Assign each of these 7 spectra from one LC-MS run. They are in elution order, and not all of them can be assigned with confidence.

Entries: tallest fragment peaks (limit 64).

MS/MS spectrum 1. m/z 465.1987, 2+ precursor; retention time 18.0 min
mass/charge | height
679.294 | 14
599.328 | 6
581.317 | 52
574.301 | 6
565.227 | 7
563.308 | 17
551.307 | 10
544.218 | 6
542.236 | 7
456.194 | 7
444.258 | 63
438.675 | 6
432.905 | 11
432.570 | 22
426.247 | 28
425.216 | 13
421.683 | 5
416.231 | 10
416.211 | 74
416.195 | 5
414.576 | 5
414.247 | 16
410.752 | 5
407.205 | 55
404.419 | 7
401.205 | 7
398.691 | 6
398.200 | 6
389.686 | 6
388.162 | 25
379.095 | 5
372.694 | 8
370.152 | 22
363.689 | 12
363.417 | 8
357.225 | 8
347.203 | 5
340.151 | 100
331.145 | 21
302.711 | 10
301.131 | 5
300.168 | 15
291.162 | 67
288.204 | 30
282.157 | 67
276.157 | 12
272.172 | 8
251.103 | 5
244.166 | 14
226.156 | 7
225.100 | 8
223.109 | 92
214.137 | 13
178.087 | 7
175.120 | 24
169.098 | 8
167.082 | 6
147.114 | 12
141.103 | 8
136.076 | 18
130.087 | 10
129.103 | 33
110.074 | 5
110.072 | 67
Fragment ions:
y1	175.120
y2	288.204
y4	542.236
y5	679.294
y5++	340.151
y6++	421.683
b2	251.103
b3	388.162
y3-H3PO4	357.225
y4-H3PO4	444.258
y5-H3PO4	581.317
y5-H3PO4++	291.162
y5-H2O++	331.145
y6-H3PO4++	372.694
b3-H2O	370.152
b5-H3PO4	544.218
a2	223.109
parent-H3PO4++	416.211
parent-H2O++	456.194
internal-HS	225.100
internal-YH	301.131
imm. H	110.072
imm. Y	136.076
ID: SYHSS[Phospho]LR (85%); or SYHS[Phospho]SLR (15%)
Theoretical neutral mass: 928.3804 Da | Bond coverage: 5 of 6 | From protein: Voltage-dependent R-type calcium channel subunit alpha-1E (CACNA1E, Q15878) | Residues: 2053-2059 | Protein's organism: Homo sapiens | Stretches of unproven order: S4-S5

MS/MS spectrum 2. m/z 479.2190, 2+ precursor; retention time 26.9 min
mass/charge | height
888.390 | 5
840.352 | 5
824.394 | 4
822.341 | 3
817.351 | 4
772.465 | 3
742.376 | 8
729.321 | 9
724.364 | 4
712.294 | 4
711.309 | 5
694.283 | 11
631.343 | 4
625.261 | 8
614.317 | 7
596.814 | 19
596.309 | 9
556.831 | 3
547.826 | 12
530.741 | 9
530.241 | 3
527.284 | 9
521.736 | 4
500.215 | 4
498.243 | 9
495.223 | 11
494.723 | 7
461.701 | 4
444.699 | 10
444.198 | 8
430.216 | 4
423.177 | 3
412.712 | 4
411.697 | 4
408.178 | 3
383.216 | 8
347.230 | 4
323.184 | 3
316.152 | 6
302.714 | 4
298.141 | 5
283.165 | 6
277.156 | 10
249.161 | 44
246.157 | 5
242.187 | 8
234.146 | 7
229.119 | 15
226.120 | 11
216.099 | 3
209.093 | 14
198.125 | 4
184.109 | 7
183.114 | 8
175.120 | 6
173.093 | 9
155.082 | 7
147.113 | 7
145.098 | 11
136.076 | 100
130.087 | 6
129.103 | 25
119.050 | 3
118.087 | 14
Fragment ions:
y1	118.087
b2	242.187
b5	625.261
b6	712.294
b7	840.352
y2-NH3	229.119
y3-NH3	316.152
b5-H3PO4	527.284
b6-H3PO4	614.317
b6-H2O	694.283
b7-H3PO4	742.376
b7-H2O	822.341
ID: KLS[Phospho]SESQV (70%); or KLSS[Phospho]ESQV (30%)
From protein: Low-density lipoprotein receptor-related protein 4 (LRP4, O75096) | Residues: 1898-1905 | Protein's organism: Homo sapiens

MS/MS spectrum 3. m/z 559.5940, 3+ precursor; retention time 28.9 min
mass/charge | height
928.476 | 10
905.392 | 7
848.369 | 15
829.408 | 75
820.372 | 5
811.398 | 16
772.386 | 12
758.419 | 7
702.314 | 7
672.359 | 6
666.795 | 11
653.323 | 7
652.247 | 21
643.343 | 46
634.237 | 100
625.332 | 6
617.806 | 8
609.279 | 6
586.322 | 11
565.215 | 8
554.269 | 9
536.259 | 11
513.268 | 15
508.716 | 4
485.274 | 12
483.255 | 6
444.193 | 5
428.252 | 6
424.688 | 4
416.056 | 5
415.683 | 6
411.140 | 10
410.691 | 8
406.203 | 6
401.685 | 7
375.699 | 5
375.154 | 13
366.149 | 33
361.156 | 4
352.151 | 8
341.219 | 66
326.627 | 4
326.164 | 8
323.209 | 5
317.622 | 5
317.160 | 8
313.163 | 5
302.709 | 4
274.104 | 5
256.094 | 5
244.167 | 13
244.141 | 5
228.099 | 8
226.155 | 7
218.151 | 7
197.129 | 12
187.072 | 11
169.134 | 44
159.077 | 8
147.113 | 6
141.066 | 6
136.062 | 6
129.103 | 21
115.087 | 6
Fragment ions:
y1	147.113
y2	244.167
y3	341.219
y4	428.252
y5	485.274
y6	586.322
y7	643.343
y8	772.386
y9	829.408
y10	928.476
y11++	513.268
b2	244.141
b3	411.140
b5	565.215
b6	652.247
b6++	326.627
b7++	375.154
b8	848.369
b8++	424.688
b9	905.392
y1-H2O	129.103
y2-H2O	226.155
y3-H2O	323.209
y7-H2O	625.332
y9-H2O	811.398
y9-H2O++	406.203
b3-H3PO4	313.163
b5-H2O++	274.104
b6-H3PO4	554.269
b6-H2O	634.237
b6-H2O++	317.622
b7-H3PO4++	326.164
b7-H2O++	366.149
b8-H3PO4++	375.699
b8-H2O++	415.683
b9-H2O++	444.193
b10-H2O++	508.716
a8	820.372
internal-GT-H2O	141.066
internal-GT	159.077
internal-PV-CO	169.134
internal-GE	187.072
internal-PV	197.129
ID: SRS[Phospho]PGSPVGEGTGSPPK (95%)
Theoretical neutral mass: 1675.7567 Da | Bond coverage: 14 of 16 | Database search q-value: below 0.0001 | From protein: Alpha-adducin (ADD1, P35611) | Residues: 353-369 | Protein's organism: Homo sapiens | Stretches of unproven order: S1-R2, P4-G5

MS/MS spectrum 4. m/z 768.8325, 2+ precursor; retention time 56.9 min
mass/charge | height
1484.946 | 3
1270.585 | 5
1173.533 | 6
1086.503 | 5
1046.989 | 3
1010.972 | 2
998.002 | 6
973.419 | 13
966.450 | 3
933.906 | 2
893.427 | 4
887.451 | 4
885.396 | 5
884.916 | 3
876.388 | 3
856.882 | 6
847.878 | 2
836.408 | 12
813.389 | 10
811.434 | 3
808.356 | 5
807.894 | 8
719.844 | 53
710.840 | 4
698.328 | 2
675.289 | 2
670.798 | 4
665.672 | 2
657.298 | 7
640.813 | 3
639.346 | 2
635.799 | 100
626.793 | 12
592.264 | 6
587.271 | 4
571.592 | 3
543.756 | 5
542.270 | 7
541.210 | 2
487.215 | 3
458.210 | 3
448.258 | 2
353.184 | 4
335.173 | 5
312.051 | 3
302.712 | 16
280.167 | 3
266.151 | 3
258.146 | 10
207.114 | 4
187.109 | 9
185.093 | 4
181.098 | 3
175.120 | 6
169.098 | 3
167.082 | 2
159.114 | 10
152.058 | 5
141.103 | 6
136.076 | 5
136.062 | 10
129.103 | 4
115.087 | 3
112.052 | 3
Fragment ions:
y1	175.120
y4	542.270
y5	657.298
y7	813.389
y8	973.419
y8++	487.215
y9	1086.503
y9++	543.756
y10	1173.533
y10++	587.271
y11	1270.585
y11++	635.799
y11-H2O++	626.793
b2-H3PO4	169.098
b3-H3PO4	266.151
b4-H3PO4	353.184
parent-H3PO4++	719.844
internal-PS-H2O	167.082
internal-PS	185.093
internal-PSLC[Carbamidomethyl]	458.210
ID: S[Phospho]VPSLC[Carbamidomethyl]GVDHTER (99%)
Theoretical neutral mass: 1535.6440 Da | Bond coverage: 8 of 12 | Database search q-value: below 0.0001 | From protein: Protein kinase C gamma type (PRKCG, P05129) | Residues: 145-157 | Protein's organism: Homo sapiens | Stretches of unproven order: S1-V2, G7-V8, H10-E12

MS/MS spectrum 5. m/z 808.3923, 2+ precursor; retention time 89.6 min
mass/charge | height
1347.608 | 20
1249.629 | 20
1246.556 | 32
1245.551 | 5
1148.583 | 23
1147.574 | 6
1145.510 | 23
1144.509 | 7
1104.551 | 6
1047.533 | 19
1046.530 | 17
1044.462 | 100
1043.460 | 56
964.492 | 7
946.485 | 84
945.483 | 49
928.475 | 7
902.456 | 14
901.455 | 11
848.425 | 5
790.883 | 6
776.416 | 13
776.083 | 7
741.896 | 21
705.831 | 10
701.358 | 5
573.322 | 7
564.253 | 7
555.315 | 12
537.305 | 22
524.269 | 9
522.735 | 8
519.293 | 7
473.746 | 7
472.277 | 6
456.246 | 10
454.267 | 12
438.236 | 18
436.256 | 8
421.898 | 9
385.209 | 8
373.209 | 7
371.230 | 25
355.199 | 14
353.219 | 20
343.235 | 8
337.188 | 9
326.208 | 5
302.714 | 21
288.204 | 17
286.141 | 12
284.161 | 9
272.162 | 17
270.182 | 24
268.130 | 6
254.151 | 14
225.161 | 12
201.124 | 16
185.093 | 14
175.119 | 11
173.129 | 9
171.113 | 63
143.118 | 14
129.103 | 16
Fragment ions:
y1	175.119
y2	288.204
y8	1043.460
y9	1144.509
y10	1245.551
b2	171.113
b3	270.182
b4	371.230
b5	472.277
b6	573.322
b9	946.485
y6-H3PO4	701.358
y7-H3PO4	848.425
y8-H3PO4	945.483
y9-H3PO4	1046.530
y10-H3PO4	1147.574
b4-H2O	353.219
b5-H2O	454.267
b6-H2O	555.315
b9-H2O	928.475
a2	143.118
a4	343.235
internal-VT-CO	173.129
internal-VT	201.124
internal-AVT-H2O	254.151
internal-AVT	272.162
internal-AVTT	373.209
y9-H3PO4 isotope	1047.533
ID: VAVTTTPFENTS[Phospho]IR (80%); or VAVTTTPFENT[Phospho]SIR (20%)
From protein: Microtubule-associated serine/threonine-protein kinase 1 (MAST1, Q9Y2H9) | Residues: 1047-1060 | Protein's organism: Homo sapiens

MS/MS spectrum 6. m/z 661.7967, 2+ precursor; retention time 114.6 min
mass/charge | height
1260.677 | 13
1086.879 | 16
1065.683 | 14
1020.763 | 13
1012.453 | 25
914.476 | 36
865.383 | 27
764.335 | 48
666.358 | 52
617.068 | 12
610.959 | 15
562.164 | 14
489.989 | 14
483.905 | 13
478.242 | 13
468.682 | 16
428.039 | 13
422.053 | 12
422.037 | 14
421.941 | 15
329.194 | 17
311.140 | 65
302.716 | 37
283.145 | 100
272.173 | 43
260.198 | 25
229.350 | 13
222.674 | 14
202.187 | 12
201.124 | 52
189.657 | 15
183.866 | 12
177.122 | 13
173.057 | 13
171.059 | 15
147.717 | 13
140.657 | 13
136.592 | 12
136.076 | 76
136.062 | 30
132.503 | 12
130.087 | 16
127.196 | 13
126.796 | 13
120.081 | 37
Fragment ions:
y2	272.173
y6	764.335
y7	865.383
y8	1012.453
b2	311.140
y6-H3PO4	666.358
y8-H3PO4	914.476
a2	283.145
imm. F	120.081
imm. Y	136.076
ID: YFFTPLDS[Phospho]PR (90%)
Theoretical neutral mass: 1321.5744 Da | Bond coverage: 4 of 9 | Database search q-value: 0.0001 | From protein: Isoform B of Nucleoporin SEH1 (SEH1L, Q96EE3-1) | Residues: 358-367 | Protein's organism: Homo sapiens | Stretches of unproven order: Y1-F2, P5-S8, P9-R10

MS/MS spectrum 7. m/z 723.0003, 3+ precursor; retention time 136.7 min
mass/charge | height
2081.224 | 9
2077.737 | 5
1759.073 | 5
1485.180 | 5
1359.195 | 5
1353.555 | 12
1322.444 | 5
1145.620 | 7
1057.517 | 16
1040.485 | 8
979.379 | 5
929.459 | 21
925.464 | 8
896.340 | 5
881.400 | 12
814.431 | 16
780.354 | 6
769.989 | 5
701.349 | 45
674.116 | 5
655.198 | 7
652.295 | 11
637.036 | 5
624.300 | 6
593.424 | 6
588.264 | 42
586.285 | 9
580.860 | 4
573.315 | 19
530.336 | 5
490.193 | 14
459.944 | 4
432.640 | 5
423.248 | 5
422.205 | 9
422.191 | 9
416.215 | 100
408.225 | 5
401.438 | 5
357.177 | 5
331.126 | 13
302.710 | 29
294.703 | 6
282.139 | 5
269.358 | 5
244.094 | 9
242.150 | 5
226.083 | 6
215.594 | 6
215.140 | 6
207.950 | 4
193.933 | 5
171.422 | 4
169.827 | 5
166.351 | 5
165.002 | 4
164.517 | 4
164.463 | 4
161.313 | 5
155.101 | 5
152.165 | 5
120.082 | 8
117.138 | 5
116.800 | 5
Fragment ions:
y4	416.215
y6	588.264
y7	701.349
y8	814.431
y9	929.459
y10	1057.517
b6	655.198
b8	896.340
b12	1353.555
y10-NH3	1040.485
b3-H3PO4	244.094
b4-H3PO4	331.126
b9-H2O	979.379
internal-TL	215.140
internal-LQ	242.150
internal-LQD	357.177
ID: S[Phospho]SSSPELQTLQDILGDPGDK (75%); or SSSS[Phospho]PELQTLQDILGDPGDK (15%); or SSS[Phospho]SPELQTLQDILGDPGDK (5%)
From protein: Tuberin (TSC2, P49815) | Residues: 1385-1404 | Protein's organism: Homo sapiens

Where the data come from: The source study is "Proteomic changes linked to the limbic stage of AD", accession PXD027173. Taxonomy: Homo sapiens. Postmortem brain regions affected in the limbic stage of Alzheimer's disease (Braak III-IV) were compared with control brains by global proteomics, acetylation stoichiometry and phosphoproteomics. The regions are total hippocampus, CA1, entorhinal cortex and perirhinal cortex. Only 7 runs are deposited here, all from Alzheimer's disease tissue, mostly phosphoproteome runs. Sample conditions: material: brain tissue, perirhinal cortex; clinical group: Alzheimer's disease (Braak stage III-IV); extract: Fe(III)-IMAC phosphopeptide enrichment. Protein digestion was performed with trypsin. Instrument: Q Exactive HF (fragmentation by HCD).